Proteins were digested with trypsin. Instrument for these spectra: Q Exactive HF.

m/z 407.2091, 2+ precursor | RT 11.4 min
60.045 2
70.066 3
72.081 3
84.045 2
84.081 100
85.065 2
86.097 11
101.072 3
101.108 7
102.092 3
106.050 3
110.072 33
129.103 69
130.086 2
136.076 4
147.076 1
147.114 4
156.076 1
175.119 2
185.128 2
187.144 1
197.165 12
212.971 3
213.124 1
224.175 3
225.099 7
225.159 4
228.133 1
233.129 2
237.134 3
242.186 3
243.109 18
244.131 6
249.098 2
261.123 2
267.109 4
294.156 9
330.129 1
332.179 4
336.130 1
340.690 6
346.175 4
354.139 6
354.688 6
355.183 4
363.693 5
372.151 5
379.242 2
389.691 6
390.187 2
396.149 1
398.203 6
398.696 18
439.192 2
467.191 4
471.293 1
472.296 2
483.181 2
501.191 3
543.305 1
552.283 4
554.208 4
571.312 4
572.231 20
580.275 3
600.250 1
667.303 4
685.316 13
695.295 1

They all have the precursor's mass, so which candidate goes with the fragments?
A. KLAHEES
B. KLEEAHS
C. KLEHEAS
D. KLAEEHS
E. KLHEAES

Answer: D, KLAEEHS.

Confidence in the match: 99%
Interpreted peaks:
- 106.050: y1
- 243.109: y2
- 372.151: y3
- 501.191: y4
- 572.231: y5
- 685.316: y6
- 242.186: b2
- 571.312: b5
- 354.688: b6++
- 225.099: y2-H2O
- 354.139: y3-H2O
- 483.181: y4-H2O
- 667.303: y6-H2O
- 224.175: b2-H2O
- 225.159: b2-NH3
- 213.124: b4-NH3++
- 346.175: b6-NH3++
- 101.108: a1
- 398.203: precursor-H2O++
- 398.696: precursor-NH3++
- 330.129: int. AEE
- 396.149: int. EEH
- 467.191: int. AEEH
- 60.045: imm. S
- 84.045: imm. E-H2O
- 84.081: imm. K-NH3
- 86.097: imm. L/I
- 110.072: imm. H